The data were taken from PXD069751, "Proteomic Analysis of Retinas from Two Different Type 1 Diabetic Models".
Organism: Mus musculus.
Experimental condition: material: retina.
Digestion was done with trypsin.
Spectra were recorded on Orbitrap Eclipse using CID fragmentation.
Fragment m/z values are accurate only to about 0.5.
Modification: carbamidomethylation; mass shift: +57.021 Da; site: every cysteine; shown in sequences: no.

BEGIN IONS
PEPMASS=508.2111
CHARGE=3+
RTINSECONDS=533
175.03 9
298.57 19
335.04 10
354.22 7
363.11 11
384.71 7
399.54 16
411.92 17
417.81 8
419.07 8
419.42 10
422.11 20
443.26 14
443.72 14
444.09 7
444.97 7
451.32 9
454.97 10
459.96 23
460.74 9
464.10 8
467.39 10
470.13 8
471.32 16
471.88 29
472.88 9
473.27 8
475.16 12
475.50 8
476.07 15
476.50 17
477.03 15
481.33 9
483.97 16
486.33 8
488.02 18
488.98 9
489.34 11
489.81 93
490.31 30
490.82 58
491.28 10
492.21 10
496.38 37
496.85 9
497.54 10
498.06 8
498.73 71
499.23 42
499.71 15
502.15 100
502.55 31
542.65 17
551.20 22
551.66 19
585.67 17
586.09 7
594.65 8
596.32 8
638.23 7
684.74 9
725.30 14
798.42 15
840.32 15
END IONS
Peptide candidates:
* HVSSNASDSESSCR (confident, 99%)
Molecular formula: C56H91N21O27S
Calculated monoisotopic mass: 1521.6114 Da
Bonds covered: 7 of 13
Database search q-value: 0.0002
Protein: Discs large MAGUK scaffold protein 2 (Dlg2, A0A571BEZ4)
Protein positions: 696-709
Taxon: Mus musculus
Fragment assignments: 175.03: y1; 335.04: y2; 422.11: y3; 638.23: y5; 725.30: y6; 840.32: y7; 464.10: y8^2; 596.32: b6; 798.42: b8; 443.26: b9^2; 551.20: b11^2; 594.65: b12^2; 498.73: b10-H2O^2; 502.15: prec-H2O^3